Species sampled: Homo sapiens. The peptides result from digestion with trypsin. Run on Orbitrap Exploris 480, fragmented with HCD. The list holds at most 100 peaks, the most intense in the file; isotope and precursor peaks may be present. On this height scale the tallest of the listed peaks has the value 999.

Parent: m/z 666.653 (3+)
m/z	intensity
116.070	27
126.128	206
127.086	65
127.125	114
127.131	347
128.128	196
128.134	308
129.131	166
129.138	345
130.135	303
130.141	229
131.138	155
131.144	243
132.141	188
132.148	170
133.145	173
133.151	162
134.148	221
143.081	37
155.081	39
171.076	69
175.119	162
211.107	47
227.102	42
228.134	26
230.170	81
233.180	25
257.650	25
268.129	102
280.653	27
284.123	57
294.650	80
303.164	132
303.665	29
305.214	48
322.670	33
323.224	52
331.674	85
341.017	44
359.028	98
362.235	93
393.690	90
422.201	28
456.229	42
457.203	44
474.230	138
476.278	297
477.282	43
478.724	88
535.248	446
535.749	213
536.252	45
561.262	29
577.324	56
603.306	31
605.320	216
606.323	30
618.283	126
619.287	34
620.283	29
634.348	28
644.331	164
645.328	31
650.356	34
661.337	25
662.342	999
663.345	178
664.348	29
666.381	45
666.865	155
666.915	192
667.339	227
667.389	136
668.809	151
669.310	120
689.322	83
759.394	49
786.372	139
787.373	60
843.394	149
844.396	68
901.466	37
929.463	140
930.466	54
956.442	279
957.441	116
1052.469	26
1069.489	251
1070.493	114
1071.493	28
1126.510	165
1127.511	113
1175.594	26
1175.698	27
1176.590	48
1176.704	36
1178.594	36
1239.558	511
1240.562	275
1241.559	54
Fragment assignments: 126.128 reporter, 127.086 GP-28 internal, 127.125 reporter, 127.131 reporter, 128.128 reporter, 128.134 reporter, 129.131 reporter, 129.138 reporter, 130.135 reporter, 130.141 reporter, 131.138 reporter, 131.144 reporter, 132.141 reporter, 132.148 reporter, 133.145 reporter, 133.151 reporter, 134.148 reporter, 143.081 P[+15.9949]G-28 internal, 155.081 GP internal, 171.076 P[+15.9949]G internal, 175.119 y1, 211.107 PP[+15.9949] internal, 227.102 P[+15.9949]P[+15.9949] internal, 268.129 GPP[+15.9949] internal, 284.123 EGP internal, 305.214 intact tag, 362.235 b1, 393.690 y8(2+), 422.201 y9(2+), 457.203 y4-17, 474.230 y4, 476.278 b2, 477.282 b2+i, 478.724 y10(2+), 535.248 y11(2+), 535.749 y11(2+)+i, 536.252 y11(2+)+2i, 561.262 y5, 577.324 a3, 605.320 b3, 606.323 b3+i, 618.283 y6, 619.287 y6+i, 620.283 y13(2+), 634.348 a4, 644.331 b4-18, 645.328 b4-18+i, 662.342 b4, 663.345 b4+i, 664.348 b4+2i, 668.809 y14(2+), 669.310 y14(2+)+i, 689.322 y7, 759.394 b5, 786.372 y8, 787.373 y8+i, 843.394 y9, 844.396 y9+i, 901.466 a7, 929.463 b7, 930.466 b7+i, 956.442 y10, 957.441 y10+i, 1052.469 y11-17, 1069.489 y11, 1070.493 y11+i, 1071.493 y11+2i, 1126.510 y12, 1127.511 y12+i, 1239.558 y13, 1240.562 y13+i, 1241.559 y13+2i
Call: [+304.2071]-GNEGPP[+15.9949]GP[+15.9949]P[+15.9949]GPAGSP[+15.9949]GER
How sure: 75%